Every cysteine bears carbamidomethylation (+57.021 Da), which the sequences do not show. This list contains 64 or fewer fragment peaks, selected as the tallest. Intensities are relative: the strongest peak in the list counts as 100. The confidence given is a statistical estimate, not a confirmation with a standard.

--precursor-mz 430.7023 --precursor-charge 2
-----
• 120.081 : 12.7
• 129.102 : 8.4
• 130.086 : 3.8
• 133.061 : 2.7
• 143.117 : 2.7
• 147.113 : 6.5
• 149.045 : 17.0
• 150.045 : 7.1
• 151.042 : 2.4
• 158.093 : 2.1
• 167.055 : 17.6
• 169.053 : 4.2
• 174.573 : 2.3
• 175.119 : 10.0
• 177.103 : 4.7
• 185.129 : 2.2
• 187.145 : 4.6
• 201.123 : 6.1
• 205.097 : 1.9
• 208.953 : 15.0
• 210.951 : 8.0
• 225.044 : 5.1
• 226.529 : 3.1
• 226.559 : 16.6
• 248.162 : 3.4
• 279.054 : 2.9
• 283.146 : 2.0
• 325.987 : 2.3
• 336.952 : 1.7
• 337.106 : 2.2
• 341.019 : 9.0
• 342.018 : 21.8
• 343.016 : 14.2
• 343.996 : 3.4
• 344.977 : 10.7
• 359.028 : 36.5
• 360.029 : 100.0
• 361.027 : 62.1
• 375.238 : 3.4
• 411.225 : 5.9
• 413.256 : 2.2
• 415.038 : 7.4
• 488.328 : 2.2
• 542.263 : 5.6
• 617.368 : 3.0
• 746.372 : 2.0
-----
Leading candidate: GGGFMYTK
Estimated probability: 0.90
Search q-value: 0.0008 | Measured neutral mass: 859.390 Da | Order not fixed by the main ion series: G1-F4
Fragment annotation: Imm-F at 120.081 | y(1)-H2O at 129.102 | y(1)-NH3 at 130.086 | y(1) at 147.113 | y(2) at 248.162 | y(3) at 411.225 | y(4) at 542.263

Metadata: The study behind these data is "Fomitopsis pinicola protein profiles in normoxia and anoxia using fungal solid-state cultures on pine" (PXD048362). The analysed material came from Fomitopsis pinicola. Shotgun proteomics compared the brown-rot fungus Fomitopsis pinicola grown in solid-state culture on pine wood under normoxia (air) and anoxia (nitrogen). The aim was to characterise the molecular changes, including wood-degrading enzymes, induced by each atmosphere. The digestion used trypsin. Instrument for these spectra: Orbitrap Exploris 480.